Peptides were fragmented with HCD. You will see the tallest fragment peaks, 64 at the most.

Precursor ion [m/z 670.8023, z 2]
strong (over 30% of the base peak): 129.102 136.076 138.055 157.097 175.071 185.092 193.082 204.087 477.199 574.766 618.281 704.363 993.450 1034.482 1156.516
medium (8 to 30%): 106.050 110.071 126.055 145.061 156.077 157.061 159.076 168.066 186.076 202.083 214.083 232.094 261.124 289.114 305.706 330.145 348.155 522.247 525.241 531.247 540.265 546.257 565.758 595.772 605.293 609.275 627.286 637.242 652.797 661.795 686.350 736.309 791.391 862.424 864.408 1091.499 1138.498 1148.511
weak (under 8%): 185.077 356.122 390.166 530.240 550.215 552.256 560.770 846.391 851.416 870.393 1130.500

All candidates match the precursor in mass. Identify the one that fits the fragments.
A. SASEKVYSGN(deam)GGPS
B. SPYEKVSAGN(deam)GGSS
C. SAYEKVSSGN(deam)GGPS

The peptide is SPYEKVSAGN(deam)GGSS (B). b and y ions matched in the spectrum: 5 for A, 22 for B and 5 for C.

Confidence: 99%
Ion assignments:
106.050,y1
136.076,imm(Y)
145.061,internal GS
157.097,a2
159.076,internal SA
175.071,y2-H2O
185.092,b2
193.082,y2
202.083,internal GGS
232.094,y3-H2O
261.124,internal PY
289.114,y4-H2O
330.145,b3-H2O
348.155,b3
390.166,internal PYE
477.199,b4
546.257,b11++
550.215,y7
565.758,b12-H2O++
574.766,b12++
605.293,b5
609.275,b13-H2O++
618.281,b13++
627.286,y13++
637.242,y8
661.795,precursor-H2O++
686.350,b6-H2O
704.363,b6
736.309,y9
791.391,b7
846.391,y10-H2O
862.424,b8
864.408,y10
993.450,y11
1034.482,b10
1091.499,b11
1130.500,b12-H2O
1138.498,y12-H2O
1148.511,b12
1156.516,y12